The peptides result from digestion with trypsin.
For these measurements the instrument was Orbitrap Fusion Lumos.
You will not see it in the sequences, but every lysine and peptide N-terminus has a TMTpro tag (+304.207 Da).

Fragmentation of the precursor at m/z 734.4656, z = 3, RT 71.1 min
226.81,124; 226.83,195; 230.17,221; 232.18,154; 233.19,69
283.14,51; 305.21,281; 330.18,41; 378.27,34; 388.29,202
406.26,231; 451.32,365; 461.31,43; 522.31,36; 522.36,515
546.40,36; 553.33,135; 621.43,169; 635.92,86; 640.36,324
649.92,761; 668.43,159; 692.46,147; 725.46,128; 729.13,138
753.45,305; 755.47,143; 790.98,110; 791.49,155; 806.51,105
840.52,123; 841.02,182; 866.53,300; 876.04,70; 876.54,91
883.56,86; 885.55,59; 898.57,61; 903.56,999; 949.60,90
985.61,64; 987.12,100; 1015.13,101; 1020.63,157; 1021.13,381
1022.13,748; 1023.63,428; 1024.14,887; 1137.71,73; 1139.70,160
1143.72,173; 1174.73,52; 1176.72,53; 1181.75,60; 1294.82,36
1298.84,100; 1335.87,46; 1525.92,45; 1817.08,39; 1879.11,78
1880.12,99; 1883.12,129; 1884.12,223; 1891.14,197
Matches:
1) TFSIIKPNAVAK - very strong, 99%
Modified residues: only the fixed ones
Formula: C84[13C]21H176N18[15N]6O25
Monoisotopic mass: 2200.3765 Da
Precursor mass error: -0.7 ppm
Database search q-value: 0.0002
Explained peaks: 451.32 is y1, 522.36 is y2, 621.43 is y3, 692.46 is y4, 806.51 is y5, 903.56 is y6, 1335.87 is y7, 668.43 is y7++, 898.57 is y11++, 406.26 is b1, 553.33 is b2, 640.36 is b3, 753.45 is b4, 866.53 is b5, 1298.84 is b6, 649.92 is b6++, 755.47 is b8++, 790.98 is b9++, 840.52 is b10++, 876.04 is b11++, 378.27 is a1, 725.46 is a4, 283.14 is int PNA, 305.21 is tag ion, 791.49 is b9++ isotope, 841.02 is b10++ isotope, 876.54 is b11++ isotope